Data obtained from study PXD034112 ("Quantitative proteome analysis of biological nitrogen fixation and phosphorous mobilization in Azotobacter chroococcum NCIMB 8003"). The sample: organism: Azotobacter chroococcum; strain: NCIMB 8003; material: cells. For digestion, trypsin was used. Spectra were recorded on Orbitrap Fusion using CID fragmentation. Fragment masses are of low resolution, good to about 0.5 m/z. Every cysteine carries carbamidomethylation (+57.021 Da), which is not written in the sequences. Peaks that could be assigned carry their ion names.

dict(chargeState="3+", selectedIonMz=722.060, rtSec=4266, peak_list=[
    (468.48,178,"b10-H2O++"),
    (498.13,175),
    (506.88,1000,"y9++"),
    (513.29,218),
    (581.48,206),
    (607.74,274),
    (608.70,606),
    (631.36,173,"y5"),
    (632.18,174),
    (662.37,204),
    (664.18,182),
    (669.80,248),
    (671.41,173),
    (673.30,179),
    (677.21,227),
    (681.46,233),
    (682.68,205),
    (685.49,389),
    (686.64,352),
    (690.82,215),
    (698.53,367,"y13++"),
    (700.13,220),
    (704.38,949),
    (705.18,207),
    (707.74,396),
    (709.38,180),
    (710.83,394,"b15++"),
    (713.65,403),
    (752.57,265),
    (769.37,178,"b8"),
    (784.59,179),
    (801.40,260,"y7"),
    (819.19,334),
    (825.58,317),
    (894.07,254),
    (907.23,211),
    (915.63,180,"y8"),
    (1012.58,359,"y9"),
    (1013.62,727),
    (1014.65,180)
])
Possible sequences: {"ELGAEVAVLAAQPNGLNINDR": "high"}
PTMs: none
Observed mass: 2163.158 Da
Order not shown by the fragments: E1-V8, L9-Q12, N17-R21